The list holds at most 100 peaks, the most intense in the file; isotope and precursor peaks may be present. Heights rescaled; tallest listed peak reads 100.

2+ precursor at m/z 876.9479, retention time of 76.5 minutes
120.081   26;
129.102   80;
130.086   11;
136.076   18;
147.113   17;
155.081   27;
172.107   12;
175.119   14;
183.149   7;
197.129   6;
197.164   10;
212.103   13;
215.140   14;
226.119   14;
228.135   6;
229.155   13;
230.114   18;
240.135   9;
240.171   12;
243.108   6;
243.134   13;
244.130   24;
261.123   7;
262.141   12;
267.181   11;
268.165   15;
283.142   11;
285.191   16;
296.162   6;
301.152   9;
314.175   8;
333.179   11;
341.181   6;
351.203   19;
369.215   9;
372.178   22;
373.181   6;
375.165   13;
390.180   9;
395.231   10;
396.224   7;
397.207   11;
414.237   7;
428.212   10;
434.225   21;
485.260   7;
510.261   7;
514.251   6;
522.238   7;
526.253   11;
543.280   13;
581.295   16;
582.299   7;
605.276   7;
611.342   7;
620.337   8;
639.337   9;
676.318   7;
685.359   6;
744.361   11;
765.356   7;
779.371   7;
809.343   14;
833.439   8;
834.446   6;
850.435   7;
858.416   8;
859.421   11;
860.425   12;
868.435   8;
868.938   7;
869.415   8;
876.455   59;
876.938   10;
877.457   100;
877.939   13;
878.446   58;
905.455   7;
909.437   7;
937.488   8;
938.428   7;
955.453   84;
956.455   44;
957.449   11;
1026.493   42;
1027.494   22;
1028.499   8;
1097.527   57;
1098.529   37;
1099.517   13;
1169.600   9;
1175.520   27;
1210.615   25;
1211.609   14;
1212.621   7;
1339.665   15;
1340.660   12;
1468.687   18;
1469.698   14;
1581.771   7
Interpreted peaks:
| m/z | ion |
|---|---|
| 147.113 | y_1 +K |
| 262.141 | y_2 +D |
| 333.179 | y_3 +A |
| 434.225 | y_4 +T |
| 581.295 | y_5 +F |
| 744.361 | y_6 +Y |
| 858.416 | y_7 +N |
| 955.453 | y_8 +P |
| 1026.493 | y_9 +A |
| 1097.527 | y_10 +A |
| 1210.615 | y_11 +I |
| 1339.665 | y_12 +E |
| 1468.687 | y_13 +E |
| 1581.771 | y_14 +I |
| 172.107 | b_1 +(carb)-K |
| 285.191 | b_2 +I |
| 414.237 | b_3 +E |
| 543.280 | b_4 +E |
| 129.102 | y_1-H2O |
| 130.086 | y_1-NH3 |
| 244.130 | y_2-H2O |
| 938.428 | y_8-NH3 |
| 267.181 | b_2-H2O |
| 268.165 | b_2-NH3 |
| 396.224 | b_3-H2O |
| 397.207 | b_3-NH3 |
| 526.253 | b_4-NH3 |
| 639.337 | b_5-NH3 |
| 868.435 | parent-NH3^2+ |
| 212.103 | int PN |
| 215.140 | int IE-CO |
| 240.135 | int AAP |
| 243.134 | int IE |
| 283.142 | int APN |
| 296.162 | int EIA-H2O |
| 314.175 | int EIA |
| 372.178 | int IEE |
| 375.165 | int PNY |
| 485.260 | int IEEI |
| 522.238 | int PNYF |
| 120.081 | immonium F |
| 136.076 | immonium Y |
| 373.181 | int IEE iso1 |
| 582.299 | y_5 iso1 |
| 868.938 | parent-NH3^2+ iso1 |
| 956.455 | y_8 iso1 |
| 1027.494 | y_9 iso1 |
| 1028.499 | y_9 iso2 |
| 1098.529 | y_10 iso1 |
| 1211.609 | y_11 iso1 |
| 1212.621 | y_11 iso2 |
| 1340.660 | y_12 iso1 |
| 1469.698 | y_13 iso1 |
Possible identities:
1. (carb)-KIEEIAAPNYFTADK (prob. 0.90)
Mods: carbamylation on the N-terminus
Chemical formula: C79H121N19O26
Theoretical neutral mass: 1751.8730 Da
Cleavages seen: 14 of 14

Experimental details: This sample is of Sporothrix sp. origin. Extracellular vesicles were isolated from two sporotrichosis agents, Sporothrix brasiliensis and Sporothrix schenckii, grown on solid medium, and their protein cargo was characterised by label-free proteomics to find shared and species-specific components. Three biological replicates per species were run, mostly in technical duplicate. Enzyme used for proteolysis: trypsin. MS instrument: Orbitrap Exploris 480 | fragmentation: HCD.